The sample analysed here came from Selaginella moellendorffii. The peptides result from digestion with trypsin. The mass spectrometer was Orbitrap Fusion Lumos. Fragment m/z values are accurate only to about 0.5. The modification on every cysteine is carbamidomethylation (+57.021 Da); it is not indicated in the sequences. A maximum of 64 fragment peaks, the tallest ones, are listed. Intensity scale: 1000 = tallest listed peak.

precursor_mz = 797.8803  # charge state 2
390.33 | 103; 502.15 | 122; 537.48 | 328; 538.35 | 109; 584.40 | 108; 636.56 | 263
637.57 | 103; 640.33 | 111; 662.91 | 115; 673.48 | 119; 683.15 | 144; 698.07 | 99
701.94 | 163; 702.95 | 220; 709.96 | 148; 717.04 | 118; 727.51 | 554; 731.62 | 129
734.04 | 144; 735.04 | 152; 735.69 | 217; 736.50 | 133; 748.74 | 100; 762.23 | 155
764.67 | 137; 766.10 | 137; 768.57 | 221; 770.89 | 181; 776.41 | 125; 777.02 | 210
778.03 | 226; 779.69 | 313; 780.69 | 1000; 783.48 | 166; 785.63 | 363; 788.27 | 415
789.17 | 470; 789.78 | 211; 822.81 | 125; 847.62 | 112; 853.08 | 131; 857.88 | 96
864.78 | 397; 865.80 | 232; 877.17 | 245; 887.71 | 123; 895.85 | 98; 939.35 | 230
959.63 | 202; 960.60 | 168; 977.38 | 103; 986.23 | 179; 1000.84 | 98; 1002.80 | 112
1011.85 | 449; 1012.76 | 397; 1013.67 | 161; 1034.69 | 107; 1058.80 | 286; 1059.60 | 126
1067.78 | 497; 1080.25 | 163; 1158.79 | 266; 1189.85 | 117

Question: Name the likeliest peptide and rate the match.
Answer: YGDTFFEVVFTGGR
Match confidence: 0.99
Not ruled out: nothing close

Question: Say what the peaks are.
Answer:
y4 390.33
y5 537.48
y5 isotope 538.35
b5 584.40
y6 636.56
y6 isotope 637.57
b6 731.62
y7 735.69
y7 isotope 736.50
p-H2O++ 789.17
y8-NH3 847.62
y8 864.78
y8 isotope 865.80
b8 959.63
y9 1011.85
b9 1058.80
y10 1158.79

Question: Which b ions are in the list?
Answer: b5, b6, b8 and b9.

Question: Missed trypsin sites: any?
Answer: Missed sites: 0.

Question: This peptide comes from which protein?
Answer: W2 domain-containing protein (SELMODRAFT_162293, D8T9V7), residues 62 to 75; it is shared, with other genes numbering 1.

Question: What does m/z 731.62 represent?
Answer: The signal at m/z 731.62 corresponds to b6, namely the first 6 residues (YGDTFF), charge 1+.